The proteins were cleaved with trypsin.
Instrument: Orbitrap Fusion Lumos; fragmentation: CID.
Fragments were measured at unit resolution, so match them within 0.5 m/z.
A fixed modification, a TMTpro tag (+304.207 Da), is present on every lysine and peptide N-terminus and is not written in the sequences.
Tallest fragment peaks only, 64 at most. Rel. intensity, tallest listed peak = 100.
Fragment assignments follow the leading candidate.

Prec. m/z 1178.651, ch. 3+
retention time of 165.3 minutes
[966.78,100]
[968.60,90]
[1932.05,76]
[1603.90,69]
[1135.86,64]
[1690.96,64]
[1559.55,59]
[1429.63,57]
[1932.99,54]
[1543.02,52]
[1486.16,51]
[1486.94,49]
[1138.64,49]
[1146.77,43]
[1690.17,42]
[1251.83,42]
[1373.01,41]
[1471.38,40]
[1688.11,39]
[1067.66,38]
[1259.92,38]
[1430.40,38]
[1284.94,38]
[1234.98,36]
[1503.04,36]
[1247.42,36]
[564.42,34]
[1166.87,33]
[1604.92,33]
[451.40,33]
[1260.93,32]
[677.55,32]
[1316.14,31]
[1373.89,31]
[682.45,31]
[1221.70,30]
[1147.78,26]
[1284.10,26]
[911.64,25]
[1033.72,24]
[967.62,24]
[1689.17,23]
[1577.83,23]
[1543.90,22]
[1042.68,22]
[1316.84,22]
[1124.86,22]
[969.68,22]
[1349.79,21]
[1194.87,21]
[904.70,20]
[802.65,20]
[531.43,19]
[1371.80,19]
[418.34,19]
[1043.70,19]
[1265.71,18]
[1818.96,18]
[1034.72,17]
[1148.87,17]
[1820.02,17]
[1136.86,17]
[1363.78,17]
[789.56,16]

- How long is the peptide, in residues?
  The peptide has 25 residues.

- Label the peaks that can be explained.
  y1 +K 451.40; y2 +L 564.42; y3 +I 677.55; y5 +NI 904.70; y6 +E 1033.72; y7 +L 1146.77; y8 +L 1259.92; y17+++ 802.65; b1 +I 418.34; b2 +I 531.43; b7 1042.68; b10 +SEL 1371.80; b20++ 1316.14; b21++ +N 1373.01; b22++ +I 1429.63; b23++ +I 1486.16; b21-H2O++ 1363.78; y6 iso1 1034.72; b7 iso1 1043.70; y7 iso1 1147.78; y8 iso1 1260.93

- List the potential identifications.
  {"IIGPLEDSELFNQDDFHLLENIILK": 0.99}

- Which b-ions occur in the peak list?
  b1, b2, b7, b10, b20, b21, b22 and b23.